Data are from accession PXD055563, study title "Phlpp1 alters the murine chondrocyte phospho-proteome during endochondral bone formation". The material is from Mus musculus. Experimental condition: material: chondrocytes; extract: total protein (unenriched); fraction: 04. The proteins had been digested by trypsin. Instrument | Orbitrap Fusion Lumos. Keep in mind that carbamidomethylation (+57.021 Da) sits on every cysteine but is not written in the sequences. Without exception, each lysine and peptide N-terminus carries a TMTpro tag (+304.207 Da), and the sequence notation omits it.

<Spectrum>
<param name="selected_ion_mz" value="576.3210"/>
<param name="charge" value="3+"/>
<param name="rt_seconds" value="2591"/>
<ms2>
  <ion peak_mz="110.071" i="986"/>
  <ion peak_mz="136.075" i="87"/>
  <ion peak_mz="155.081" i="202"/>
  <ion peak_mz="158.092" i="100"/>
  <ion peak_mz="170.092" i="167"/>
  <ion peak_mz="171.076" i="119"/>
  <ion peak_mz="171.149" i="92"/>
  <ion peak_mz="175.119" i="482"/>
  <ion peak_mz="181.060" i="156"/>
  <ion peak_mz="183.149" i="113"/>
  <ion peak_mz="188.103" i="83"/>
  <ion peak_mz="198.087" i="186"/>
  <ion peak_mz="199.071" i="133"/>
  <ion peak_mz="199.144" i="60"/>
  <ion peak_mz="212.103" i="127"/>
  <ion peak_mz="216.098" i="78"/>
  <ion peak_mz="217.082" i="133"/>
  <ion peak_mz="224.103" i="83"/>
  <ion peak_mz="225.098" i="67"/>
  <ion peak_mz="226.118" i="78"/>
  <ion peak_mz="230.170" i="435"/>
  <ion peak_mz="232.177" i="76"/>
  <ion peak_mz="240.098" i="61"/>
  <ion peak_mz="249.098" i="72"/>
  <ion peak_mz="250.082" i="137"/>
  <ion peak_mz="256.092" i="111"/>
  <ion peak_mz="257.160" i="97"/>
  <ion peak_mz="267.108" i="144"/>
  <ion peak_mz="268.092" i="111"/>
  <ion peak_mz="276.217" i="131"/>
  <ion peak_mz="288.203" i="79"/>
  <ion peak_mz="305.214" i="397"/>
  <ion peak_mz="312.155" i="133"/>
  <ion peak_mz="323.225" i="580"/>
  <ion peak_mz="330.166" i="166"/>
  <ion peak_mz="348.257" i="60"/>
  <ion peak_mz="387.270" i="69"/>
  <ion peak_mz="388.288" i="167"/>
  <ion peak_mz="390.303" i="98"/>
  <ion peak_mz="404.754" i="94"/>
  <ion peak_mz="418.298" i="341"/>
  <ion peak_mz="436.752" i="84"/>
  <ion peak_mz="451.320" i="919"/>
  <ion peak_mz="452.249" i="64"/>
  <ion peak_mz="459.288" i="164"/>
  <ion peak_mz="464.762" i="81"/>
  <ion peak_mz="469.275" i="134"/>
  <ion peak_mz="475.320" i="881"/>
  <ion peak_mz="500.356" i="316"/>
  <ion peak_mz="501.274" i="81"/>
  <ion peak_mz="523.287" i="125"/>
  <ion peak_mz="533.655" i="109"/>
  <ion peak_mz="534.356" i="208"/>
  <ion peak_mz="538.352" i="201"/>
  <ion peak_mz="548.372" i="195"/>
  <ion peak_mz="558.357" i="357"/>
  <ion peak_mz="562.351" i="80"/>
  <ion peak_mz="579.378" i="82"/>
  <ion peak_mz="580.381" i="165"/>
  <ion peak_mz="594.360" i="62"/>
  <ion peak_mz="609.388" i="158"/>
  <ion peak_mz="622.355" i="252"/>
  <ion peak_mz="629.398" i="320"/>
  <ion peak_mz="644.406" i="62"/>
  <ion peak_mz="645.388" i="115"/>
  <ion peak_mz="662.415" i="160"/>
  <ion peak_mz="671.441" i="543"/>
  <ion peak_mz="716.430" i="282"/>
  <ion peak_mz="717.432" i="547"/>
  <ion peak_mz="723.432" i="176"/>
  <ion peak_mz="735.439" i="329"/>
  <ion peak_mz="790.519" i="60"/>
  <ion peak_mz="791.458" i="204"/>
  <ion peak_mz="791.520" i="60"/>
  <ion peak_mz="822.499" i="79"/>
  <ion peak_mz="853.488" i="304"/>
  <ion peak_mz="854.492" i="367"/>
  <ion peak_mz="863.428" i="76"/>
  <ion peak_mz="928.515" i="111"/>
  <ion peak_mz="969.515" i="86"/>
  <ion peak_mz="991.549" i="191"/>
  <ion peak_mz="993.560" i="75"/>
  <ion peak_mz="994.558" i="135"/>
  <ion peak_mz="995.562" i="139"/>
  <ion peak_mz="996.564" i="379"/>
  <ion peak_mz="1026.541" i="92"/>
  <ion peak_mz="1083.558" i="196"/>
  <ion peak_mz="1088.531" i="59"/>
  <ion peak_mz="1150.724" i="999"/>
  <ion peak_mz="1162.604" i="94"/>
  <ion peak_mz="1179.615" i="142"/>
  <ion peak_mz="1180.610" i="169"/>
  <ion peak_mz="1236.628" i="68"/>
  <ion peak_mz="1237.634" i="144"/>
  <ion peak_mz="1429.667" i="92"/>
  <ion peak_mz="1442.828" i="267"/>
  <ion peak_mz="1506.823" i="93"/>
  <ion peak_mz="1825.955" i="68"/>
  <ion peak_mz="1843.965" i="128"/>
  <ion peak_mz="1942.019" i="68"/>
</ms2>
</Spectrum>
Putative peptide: M[Oxidation]AVLHEQM[Oxidation]K [probable]; M[Oxidation]AVLHEM[Oxidation]QK [unlikely]
These differ by one swap of neighbours.
Elemental formula: C62[13C]14H129N15[15N]4O21S2
Calculated monoisotopic mass: 1725.9403 Da
Cleavages seen: 7 of 8
Order taken from the database: Q7-M8
Fragment assignments (top candidate): 110.071 [Imm-H] | 305.214 [tag ion] | 436.752 [b5++] | 451.320 [y1+] | 452.249 [b1+] | 459.288 [b2-CH4SO+] | 501.274 [b6++] | 523.287 [b2+] | 534.356 [y2-CH4SO+] | 558.357 [b3-CH4SO+] | 594.360 [a3+] | 622.355 [b3+] | 662.415 [y3-CH4SO+] | 671.441 [b4-CH4SO+] | 717.432 [b4-H2O+] | 735.439 [b4+] | 791.458 [y4-CH4SO+] | 854.492 [b5-H2O+] | 928.515 [y5-CH4SO+]
Probable second peptide in the scan: QSSGPGASSGPGGDHSELIVR, 4+, precursor 575.55. Ions: 175.119 [y1+] | 387.270 [y3+] | 500.356 [y4+] | 629.398 [y5+] | 716.430 [y6+] | 853.488 [y7+] | 1179.615 [y11+] | 1236.628 [y12+]